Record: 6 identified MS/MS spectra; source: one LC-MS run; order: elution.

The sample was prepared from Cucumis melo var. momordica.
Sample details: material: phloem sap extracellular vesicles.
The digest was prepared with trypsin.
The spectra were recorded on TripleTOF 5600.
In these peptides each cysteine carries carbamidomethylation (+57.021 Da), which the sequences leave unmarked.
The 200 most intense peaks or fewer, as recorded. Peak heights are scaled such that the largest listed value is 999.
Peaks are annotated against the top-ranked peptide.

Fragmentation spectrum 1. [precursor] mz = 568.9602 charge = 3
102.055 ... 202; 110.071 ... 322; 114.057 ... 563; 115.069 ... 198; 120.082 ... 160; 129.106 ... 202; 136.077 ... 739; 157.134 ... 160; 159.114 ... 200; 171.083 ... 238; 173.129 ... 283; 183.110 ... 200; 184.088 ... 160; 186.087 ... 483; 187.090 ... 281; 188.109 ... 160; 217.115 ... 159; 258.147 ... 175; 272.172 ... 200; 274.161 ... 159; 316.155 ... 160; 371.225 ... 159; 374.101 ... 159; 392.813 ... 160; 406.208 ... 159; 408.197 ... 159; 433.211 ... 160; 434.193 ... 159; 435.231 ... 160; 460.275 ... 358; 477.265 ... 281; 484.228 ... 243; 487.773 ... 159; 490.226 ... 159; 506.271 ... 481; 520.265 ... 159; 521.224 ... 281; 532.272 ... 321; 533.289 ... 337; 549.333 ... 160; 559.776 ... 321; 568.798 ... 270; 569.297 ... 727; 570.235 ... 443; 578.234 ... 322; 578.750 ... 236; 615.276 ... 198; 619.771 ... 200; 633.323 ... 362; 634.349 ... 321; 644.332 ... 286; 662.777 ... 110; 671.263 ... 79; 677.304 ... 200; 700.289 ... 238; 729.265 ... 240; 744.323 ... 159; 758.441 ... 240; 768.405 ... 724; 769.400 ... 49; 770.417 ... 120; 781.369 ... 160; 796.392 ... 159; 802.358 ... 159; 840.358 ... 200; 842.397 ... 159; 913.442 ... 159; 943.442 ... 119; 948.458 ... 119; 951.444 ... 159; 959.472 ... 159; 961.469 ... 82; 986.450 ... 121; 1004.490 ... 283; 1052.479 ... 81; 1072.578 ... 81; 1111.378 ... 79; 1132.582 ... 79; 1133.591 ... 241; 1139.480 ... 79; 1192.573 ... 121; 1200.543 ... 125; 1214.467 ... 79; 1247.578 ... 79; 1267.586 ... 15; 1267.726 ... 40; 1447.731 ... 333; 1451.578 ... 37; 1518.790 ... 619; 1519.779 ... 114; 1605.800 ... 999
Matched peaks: 102.06 immonium E; 159.11 a2; 258.15 b3; 433.21 y3; 532.27 y4; 633.32 y5; 959.47 b9; 1004.49 y8; 1132.58 y9; 1447.73 y12; 1518.79 y13; 1605.80 y14
Matches:
#1 VSASLDKEELTVEER - confident, 99%

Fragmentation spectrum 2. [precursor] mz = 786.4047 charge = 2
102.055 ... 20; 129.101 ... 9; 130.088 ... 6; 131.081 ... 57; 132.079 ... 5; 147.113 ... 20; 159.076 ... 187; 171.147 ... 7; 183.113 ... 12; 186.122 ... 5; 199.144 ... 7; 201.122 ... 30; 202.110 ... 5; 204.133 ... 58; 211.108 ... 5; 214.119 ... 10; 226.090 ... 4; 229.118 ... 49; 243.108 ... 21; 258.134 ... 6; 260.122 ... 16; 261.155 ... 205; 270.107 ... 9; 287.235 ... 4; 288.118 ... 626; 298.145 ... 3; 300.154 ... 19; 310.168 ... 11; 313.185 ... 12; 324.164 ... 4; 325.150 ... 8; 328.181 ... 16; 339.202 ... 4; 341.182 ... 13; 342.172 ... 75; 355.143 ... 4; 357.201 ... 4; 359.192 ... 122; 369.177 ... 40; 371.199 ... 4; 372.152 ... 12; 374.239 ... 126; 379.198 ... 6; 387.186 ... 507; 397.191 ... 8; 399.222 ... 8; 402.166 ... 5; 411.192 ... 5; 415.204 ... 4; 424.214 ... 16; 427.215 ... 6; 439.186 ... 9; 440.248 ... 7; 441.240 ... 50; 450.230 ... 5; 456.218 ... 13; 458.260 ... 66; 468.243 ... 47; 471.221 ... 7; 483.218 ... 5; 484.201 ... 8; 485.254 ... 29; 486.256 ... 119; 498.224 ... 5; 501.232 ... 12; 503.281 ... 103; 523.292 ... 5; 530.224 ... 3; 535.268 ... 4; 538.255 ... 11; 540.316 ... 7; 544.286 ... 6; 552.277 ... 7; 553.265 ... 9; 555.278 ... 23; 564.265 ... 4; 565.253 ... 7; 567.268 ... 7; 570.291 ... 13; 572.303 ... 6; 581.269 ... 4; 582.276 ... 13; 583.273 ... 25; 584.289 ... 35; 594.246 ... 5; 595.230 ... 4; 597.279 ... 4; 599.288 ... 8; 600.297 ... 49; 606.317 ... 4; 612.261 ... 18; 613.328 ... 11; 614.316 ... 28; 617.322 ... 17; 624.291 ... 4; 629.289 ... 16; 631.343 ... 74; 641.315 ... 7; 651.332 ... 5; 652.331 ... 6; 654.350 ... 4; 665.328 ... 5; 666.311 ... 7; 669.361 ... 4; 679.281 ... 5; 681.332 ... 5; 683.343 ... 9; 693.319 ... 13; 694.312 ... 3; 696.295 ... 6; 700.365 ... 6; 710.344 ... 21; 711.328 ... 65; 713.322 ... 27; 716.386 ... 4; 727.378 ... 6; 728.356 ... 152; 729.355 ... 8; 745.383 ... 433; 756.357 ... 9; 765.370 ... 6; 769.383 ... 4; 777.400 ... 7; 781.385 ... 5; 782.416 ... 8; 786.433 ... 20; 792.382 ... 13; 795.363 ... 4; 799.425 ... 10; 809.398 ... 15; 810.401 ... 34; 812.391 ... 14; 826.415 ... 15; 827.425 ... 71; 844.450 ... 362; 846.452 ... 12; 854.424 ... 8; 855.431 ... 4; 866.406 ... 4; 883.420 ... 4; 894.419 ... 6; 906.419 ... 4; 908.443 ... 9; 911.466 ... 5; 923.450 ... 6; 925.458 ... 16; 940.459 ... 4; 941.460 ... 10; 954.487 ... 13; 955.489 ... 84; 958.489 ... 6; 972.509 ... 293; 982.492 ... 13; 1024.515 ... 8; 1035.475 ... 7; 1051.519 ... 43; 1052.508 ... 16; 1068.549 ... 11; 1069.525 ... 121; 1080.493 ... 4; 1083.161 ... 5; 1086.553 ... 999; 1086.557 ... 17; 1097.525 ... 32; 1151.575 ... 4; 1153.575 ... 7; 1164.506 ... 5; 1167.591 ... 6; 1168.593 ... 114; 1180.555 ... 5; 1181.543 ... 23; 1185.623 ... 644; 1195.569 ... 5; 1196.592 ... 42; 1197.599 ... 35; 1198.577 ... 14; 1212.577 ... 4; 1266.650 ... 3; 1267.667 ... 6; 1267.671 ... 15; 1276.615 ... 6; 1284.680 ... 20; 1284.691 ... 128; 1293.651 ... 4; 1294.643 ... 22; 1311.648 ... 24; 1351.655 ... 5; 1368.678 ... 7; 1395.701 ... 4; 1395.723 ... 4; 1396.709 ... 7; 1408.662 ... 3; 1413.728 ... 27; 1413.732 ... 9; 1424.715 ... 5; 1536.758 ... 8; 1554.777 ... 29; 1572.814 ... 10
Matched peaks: 102.06 immonium E; 129.10 y1-H2O; 130.09 y1-NH3; 131.08 a2; 147.11 y1; 159.08 b2; 171.15 internal VV-CO; 186.12 y2-H2O; 199.14 internal VV; 201.12 internal EV-CO; 204.13 y2; 211.11 internal EV-H2O; 214.12 internal VN; 229.12 internal EV; 243.11 internal NQ; 260.12 a3; 261.16 y3; 270.11 b3-H2O; 288.12 b3; 300.15 internal AEV; 313.19 internal VVN; 359.19 a4; 369.18 b4-H2O; 372.15 internal NQE; 374.24 y4; 387.19 b4; 399.22 internal AEVV; 456.22 internal NQVN; 458.26 a5; 468.24 b5-H2O; 471.22 internal VNQE; 486.26 b5; 503.28 y5; 535.27 y10-NH3²⁺; 572.30 a6; 583.27 b6-NH3; 600.30 b6; 613.33 y6-H2O; 614.32 y6-NH3; 631.34 y6; 700.37 a7; 710.34 b7-H2O; 711.33 b7-NH3; 727.38 y7-H2O; 728.36 b7; 729.36 b7 iso1; 745.38 y7; 777.40 prec-H2O²⁺; 799.43 a8; 810.40 b8-NH3; 827.43 b8; 844.45 y8; 923.45 b9-H2O; 941.46 b9; 955.49 y9-NH3; 972.51 y9; 1051.52 b10-H2O; 1052.51 b10-NH3; 1068.55 y10-H2O; 1069.53 b10; 1086.55 y10; 1168.59 y11-NH3; 1180.56 b11-H2O; 1181.54 b11-NH3; 1185.62 y11; 1198.58 b11; 1267.67 y12-NH3; 1284.69 y12; 1293.65 b12-H2O; 1311.65 b12; 1351.66 b13-NH3; 1368.68 b13; 1395.72 y13-H2O; 1396.71 y13-NH3; 1408.66 b14-NH3; 1413.73 y13
Matches:
#1 SAEVVNQVNQELGGK - confident, 99%

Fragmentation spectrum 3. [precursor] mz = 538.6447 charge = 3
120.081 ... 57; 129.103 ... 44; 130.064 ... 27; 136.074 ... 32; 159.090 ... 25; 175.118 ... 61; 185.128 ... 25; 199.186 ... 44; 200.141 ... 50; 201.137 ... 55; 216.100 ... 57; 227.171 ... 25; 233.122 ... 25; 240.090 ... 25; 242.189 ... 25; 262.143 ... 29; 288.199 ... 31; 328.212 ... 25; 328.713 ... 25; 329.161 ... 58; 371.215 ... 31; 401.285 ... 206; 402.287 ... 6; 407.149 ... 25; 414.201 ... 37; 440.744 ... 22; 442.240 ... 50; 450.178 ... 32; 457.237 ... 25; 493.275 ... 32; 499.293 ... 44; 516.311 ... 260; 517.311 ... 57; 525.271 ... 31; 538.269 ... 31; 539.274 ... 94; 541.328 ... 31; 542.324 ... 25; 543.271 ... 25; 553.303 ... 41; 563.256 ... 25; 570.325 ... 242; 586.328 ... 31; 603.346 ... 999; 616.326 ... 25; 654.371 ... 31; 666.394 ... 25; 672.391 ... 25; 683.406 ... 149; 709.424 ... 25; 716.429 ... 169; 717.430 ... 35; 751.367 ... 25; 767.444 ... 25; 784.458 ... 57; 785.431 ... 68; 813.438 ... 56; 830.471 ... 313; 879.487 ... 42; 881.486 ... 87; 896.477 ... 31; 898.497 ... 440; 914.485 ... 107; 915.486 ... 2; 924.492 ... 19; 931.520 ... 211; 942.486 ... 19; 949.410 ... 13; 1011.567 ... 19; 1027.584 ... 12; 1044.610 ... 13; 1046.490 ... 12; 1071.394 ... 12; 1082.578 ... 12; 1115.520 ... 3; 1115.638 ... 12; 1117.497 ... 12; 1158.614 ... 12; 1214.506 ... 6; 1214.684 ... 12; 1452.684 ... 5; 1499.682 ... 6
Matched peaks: 175.12 y1; 185.13 internal AI; 242.19 b2; 288.20 y2; 401.29 y3; 402.29 y3 iso1; 440.74 b8-H2O²⁺; 457.24 internal KEQA; 499.29 b4; 516.31 y4; 517.31 y4 iso1; 553.30 b5-NH3; 570.33 b5; 586.33 y5-NH3; 603.35 y5; 683.41 b6; 716.43 y6; 717.43 y6 iso1; 784.46 b7; 813.44 y7-NH3; 830.47 y7; 881.49 b8-NH3; 898.50 b8; 914.49 y8-NH3; 915.49 y8-NH3 iso1; 931.52 y8; 1011.57 b9; 1027.58 y9-NH3; 1044.61 y9; 1115.64 y10
Matches:
#1 IKEQAITNLSDLLR - confident, 98%

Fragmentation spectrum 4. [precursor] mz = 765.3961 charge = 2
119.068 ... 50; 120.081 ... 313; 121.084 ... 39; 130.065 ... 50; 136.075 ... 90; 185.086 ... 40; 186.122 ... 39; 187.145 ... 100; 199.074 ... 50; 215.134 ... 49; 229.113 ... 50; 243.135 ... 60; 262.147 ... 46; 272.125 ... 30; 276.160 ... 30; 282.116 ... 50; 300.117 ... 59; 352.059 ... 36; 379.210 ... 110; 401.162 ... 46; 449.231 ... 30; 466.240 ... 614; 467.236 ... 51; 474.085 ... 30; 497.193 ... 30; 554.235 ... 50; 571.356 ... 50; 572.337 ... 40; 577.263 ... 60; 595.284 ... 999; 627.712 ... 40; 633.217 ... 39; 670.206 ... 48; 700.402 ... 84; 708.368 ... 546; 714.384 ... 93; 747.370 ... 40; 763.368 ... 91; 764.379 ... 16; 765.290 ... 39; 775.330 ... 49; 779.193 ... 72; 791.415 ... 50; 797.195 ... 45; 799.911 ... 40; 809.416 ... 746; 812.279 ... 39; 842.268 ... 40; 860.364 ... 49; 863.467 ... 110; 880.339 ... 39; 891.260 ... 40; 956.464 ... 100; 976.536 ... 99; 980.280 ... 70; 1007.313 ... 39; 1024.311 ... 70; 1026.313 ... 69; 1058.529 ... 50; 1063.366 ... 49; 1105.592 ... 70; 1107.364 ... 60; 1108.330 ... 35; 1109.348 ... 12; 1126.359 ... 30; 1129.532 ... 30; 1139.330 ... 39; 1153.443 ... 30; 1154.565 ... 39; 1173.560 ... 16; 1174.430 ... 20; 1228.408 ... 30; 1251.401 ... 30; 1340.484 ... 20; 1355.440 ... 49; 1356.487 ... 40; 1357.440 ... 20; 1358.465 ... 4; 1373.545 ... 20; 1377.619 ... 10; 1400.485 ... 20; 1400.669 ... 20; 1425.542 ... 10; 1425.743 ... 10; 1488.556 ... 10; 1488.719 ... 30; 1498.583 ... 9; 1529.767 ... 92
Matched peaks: 136.08 immonium Y; 262.15 y2; 554.24 b5; 571.36 y5; 700.40 y6; 863.47 y7; 976.54 y8; 1105.59 y9
Matches:
#1 (-17.03)-QAELEIYEPVISR - fairly confident, 90%

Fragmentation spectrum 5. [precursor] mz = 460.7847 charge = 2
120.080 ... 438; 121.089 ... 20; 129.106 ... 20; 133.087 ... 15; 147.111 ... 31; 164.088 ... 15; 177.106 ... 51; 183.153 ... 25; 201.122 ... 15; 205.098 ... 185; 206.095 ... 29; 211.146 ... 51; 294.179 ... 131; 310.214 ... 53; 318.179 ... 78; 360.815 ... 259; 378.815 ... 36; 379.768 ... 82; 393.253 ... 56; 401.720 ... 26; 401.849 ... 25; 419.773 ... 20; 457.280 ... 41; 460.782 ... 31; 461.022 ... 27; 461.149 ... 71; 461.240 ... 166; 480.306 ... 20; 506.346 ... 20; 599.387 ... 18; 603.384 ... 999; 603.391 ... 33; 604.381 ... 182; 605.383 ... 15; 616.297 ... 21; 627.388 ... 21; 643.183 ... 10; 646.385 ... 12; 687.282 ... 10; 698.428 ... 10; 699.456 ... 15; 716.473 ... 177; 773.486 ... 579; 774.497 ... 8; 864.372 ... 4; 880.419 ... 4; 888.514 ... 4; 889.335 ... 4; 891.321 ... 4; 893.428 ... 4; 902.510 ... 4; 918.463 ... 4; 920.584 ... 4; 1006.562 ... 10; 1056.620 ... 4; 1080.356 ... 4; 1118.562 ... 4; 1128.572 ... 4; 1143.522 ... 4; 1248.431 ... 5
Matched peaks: 120.08 immonium F; 147.11 y1; 205.10 b2; 294.18 y2; 318.18 b3; 393.25 y3; 457.28 internal PLVF; 460.78 prec²⁺; 599.39 a6; 603.38 y5; 627.39 b6; 699.46 y6-NH3; 716.47 y6; 773.49 y7
Matches:
#1 FGLPLVFK - confident, 99%

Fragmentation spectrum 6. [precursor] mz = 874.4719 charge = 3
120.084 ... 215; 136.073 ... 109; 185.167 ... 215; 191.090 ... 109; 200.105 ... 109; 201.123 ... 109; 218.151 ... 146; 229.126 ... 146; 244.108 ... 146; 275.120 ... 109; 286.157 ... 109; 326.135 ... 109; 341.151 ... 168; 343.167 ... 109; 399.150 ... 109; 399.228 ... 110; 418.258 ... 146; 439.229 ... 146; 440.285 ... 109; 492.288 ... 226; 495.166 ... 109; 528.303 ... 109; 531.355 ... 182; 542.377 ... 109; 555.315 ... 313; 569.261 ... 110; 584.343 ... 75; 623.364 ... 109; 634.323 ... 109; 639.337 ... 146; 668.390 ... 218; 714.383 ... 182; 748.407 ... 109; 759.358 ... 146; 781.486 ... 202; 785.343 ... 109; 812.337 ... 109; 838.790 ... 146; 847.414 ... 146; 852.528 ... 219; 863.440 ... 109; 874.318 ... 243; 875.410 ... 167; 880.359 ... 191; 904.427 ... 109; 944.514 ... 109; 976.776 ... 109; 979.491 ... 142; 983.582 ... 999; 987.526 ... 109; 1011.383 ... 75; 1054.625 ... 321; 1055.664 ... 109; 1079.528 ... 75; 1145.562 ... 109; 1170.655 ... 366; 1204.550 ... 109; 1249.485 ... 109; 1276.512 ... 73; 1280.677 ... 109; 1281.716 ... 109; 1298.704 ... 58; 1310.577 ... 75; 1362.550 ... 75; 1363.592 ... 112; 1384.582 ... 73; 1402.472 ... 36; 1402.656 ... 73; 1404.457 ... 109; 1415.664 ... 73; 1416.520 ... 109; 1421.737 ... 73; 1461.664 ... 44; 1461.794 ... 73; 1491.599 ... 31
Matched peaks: 185.17 a2; 201.12 y2-NH3; 218.15 y2; 418.26 y4; 440.29 internal NVLL; 531.36 y5; 555.32 b5; 668.39 b6; 781.49 b7; 852.53 b8; 983.58 y9; 1054.63 y10; 1280.68 y12-NH3
Matches:
#1 LVENVLLAEVDEQDAPNQLLSLAK - fairly confident, 90%